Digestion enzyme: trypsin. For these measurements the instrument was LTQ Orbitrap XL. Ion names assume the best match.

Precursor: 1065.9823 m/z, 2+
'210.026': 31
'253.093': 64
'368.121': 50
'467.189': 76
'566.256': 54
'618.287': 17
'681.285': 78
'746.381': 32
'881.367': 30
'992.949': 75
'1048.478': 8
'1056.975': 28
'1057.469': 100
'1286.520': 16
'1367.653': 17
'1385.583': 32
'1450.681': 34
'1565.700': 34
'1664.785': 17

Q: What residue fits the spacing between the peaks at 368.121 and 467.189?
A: The residue mass of valine (V) is 99.068, which matches the gap of 99.068.

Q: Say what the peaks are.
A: 618.287 y5, 746.381 y6 +K, 1450.681 y12, 1565.700 y13 +D, 1664.785 y14 +V, 253.093 b2 +HD, 368.121 b3 +D, 467.189 b4 +V, 566.256 b5 +V, 681.285 b6 +D, 881.367 b8 +AE, 1286.520 b11 +FEE, 1385.583 b12 +V, 992.949 b17^2, 1056.975 precursor-H2O^2, 1057.469 precursor-NH3^2

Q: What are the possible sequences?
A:
* HDDVVDAEFEEVKDNNKQ (99%)

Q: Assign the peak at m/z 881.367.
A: The peak at m/z 881.367 belongs to b8, i.e. the first 8 residues (HDDVVDAE), charge 1+.

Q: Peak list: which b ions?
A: b2, b3, b4, b5, b6, b8, b11, b12 and b17.

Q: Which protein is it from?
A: Chaperone protein DnaK (dnaK, Q88DU2), residues 624 to 641.